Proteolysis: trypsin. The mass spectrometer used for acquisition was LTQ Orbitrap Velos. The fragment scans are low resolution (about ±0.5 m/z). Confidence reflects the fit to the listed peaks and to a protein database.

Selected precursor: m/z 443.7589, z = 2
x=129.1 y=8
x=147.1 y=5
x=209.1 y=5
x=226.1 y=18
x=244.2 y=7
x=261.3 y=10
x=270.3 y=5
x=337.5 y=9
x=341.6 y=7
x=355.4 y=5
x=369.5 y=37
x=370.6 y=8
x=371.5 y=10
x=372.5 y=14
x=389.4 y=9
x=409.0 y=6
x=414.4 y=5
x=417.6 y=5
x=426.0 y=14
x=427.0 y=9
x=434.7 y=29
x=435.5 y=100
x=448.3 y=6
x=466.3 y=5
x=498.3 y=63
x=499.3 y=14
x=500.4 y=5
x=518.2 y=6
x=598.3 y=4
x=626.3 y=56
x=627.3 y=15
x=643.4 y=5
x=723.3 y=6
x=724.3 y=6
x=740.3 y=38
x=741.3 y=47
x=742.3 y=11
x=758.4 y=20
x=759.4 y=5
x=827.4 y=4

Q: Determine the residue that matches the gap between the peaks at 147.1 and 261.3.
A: Difference 114.2, in line with asparagine (N) (residue mass 114.0).

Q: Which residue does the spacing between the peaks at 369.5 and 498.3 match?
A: The match is glutamate (E): gap 128.8, residue mass 129.0.

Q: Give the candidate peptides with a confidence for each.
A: RLVEQNK (99%)

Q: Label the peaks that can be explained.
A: 129.1 a1 or y1-H2O, 147.1 y1, 244.2 y2-NH3, 261.3 y2, 270.3 b2, 369.5 b3, 370.6 b3 M+1, 389.4 y3, 434.7 precursor-H2O(2+), 498.3 b4, 499.3 b4 M+1, 518.2 y4, 626.3 b5, 627.3 b5 M+1, 723.3 b6-NH3, 740.3 b6